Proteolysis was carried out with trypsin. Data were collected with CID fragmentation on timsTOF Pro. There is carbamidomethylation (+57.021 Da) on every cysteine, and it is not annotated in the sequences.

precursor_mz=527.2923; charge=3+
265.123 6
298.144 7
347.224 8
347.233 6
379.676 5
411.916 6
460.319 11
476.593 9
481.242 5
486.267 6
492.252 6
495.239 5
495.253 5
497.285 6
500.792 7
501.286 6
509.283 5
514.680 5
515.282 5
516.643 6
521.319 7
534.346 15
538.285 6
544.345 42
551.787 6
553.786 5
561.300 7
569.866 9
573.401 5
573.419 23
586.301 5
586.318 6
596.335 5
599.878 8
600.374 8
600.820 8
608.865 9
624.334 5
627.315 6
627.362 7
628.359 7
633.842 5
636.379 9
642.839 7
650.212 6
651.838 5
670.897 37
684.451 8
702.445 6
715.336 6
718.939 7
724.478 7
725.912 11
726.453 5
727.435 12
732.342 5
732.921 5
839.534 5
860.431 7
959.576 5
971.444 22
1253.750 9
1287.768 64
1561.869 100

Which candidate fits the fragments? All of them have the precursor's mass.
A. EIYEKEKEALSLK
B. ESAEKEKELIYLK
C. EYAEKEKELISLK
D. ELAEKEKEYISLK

Answer: C
Matched b and y ion counts: 3 for A, 1 for B, 9 for C and 4 for D.

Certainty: secure, 99%
Peak assignments: 265.123 (a2+), 347.233 (y3+), 460.319 (y4+), 492.252 (int YAEK), 495.239 (b8-H2O++), 544.345 (y9++), 551.787 (b9-H2O++), 573.401 (y5+), 608.865 (y10++), 651.838 (b11-H2O++), 702.445 (y6+), 725.912 (y12++), 860.431 (b7-H2O+), 959.576 (y8+), 1287.768 (y11+)